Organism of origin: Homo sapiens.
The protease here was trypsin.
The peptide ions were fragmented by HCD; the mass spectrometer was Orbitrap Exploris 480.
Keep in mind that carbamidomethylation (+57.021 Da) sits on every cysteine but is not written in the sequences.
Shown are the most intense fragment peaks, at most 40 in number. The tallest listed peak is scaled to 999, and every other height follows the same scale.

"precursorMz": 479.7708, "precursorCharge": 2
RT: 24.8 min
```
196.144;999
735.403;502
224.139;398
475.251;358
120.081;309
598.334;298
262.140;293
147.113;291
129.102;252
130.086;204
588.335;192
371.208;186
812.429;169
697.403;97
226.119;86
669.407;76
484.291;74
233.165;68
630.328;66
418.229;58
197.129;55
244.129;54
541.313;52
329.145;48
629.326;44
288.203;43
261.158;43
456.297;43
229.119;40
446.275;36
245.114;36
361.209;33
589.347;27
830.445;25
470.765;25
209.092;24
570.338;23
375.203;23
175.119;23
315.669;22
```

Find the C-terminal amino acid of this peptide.
Lysine, symbol K.

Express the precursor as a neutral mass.
957.527 Da, found by subtracting 1.00728 from the m/z and multiplying the difference by 2.

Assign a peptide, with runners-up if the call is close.
KANVNAVDK, 0.95

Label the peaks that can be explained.
y1-H2O = 129.10; y1-NH3 = 130.09; y1 = 147.11; y2-H2O = 244.13; y2-NH3 = 245.11; y2 = 262.14; y3 = 361.21; parent-H2O^2 = 470.77; a6 = 570.34; b6 = 598.33; a7 = 669.41; b7 = 697.40; b8 = 812.43; y8 = 830.45

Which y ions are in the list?
y1, y2, y3 and y8.

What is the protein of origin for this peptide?
Ankyrin repeat domain-containing protein 26 (ANKRD26, Q9UPS8), residues 202 to 210.

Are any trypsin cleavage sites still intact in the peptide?
The number of missed sites is 1: after K1.

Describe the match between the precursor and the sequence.
Referenced to the computed m/z of 479.7694, the error is +2.8 ppm.